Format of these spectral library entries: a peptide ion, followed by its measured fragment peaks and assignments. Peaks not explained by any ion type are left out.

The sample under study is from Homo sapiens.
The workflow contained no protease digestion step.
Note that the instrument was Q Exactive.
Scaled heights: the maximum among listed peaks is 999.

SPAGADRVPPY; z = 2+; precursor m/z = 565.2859
136.075 Th / 187 (imm Y),
141.102 Th / 59 (int. PA-CO),
157.097 Th / 200 (a2),
169.097 Th / 117 (int. PA),
182.081 Th / 53 (y1),
185.092 Th / 249 (b2),
226.119 Th / 65 (int. PAG),
238.118 Th / 53 (b3-H2O),
256.129 Th / 75 (b3),
279.134 Th / 207 (y2),
366.176 Th / 43 (b5-H2O),
376.187 Th / 647 (y3),
426.223 Th / 85 (b9++),
631.354 Th / 46 (y5),
655.320 Th / 199 (b7),
726.394 Th / 267 (a8),
746.381 Th / 117 (y6),
754.385 Th / 558 (b8),
817.417 Th / 146 (y7),
874.441 Th / 950 (y8),
945.478 Th / 999 (y9),
1042.528 Th / 192 (y10)
How sure: 99%

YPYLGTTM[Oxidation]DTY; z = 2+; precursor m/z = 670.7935
136.076 Th / 999 (imm Y),
182.081 Th / 670 (y1),
233.129 Th / 393 (a2),
261.124 Th / 386 (b2),
265.120 Th / 100 (y2-H2O),
283.129 Th / 205 (y2),
364.119 Th / 90 (int. TM[Oxidation]D),
374.209 Th / 214 (int. PYL),
380.146 Th / 67 (y3-H2O),
424.188 Th / 157 (b3),
509.278 Th / 167 (a4),
537.273 Th / 178 (b4),
677.328 Th / 151 (b6-H2O),
778.380 Th / 195 (b7-H2O),
796.385 Th / 216 (b7),
899.385 Th / 147 (y8-H2O),
994.449 Th / 173 (b9-CH4SO),
1058.443 Th / 349 (b9)
How sure: 99%

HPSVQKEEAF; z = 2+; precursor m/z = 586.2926
120.079 Th / 139 (imm F),
166.086 Th / 210 (y1),
185.092 Th / 59 (int. PS),
201.087 Th / 56 (int. EA),
235.119 Th / 927 (b2),
237.123 Th / 131 (y2),
259.092 Th / 50 (int. EE),
315.165 Th / 50 (int. SVQ),
394.709 Th / 89 (b7-H2O++),
395.200 Th / 59 (b7-NH3++),
412.219 Th / 139 (int. PSVQ),
421.222 Th / 99 (b4),
458.224 Th / 73 (int. KEEA),
468.233 Th / 75 (b8++),
503.752 Th / 89 (b9++),
531.267 Th / 157 (b5-H2O),
540.312 Th / 86 (int. PSVQK),
549.282 Th / 179 (b5),
623.301 Th / 182 (y5),
659.365 Th / 62 (b6-H2O),
669.361 Th / 64 (int. PSVQKE),
734.343 Th / 59 (y6-NH3),
751.362 Th / 90 (y6),
788.405 Th / 89 (b7-H2O),
850.427 Th / 135 (y7),
917.451 Th / 181 (b8-H2O),
919.448 Th / 93 (y8-H2O),
935.455 Th / 53 (b8),
937.466 Th / 222 (y8),
988.486 Th / 181 (b9-H2O),
1034.518 Th / 999 (y9)
How sure: 99%

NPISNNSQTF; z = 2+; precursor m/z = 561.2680
166.086 Th / 892 (y1),
183.149 Th / 148 (int. PI-CO),
184.108 Th / 81 (a2),
195.077 Th / 69 (b2-NH3),
201.124 Th / 111 (int. IS),
202.082 Th / 81 (int. SN),
211.145 Th / 75 (int. PI),
212.103 Th / 270 (b2),
216.099 Th / 68 (int. SQ),
249.123 Th / 171 (y2-H2O),
267.134 Th / 999 (y2),
307.176 Th / 120 (b3-H2O),
308.159 Th / 369 (b3-NH3),
325.188 Th / 583 (b3),
377.182 Th / 78 (y3-H2O),
395.191 Th / 87 (y3),
412.220 Th / 148 (b4),
508.254 Th / 110 (b5-H2O),
509.238 Th / 96 (b5-NH3),
526.265 Th / 166 (b5),
578.258 Th / 150 (y5-H2O),
623.284 Th / 145 (b6-NH3),
640.307 Th / 592 (b6),
692.298 Th / 132 (y6-H2O),
693.284 Th / 81 (y6-NH3),
709.333 Th / 840 (b7-H2O),
710.315 Th / 212 (y6),
727.344 Th / 476 (b7),
779.336 Th / 256 (y7-H2O),
837.373 Th / 150 (b8-H2O),
855.394 Th / 243 (b8),
939.420 Th / 102 (b9-NH3)
How sure: 98%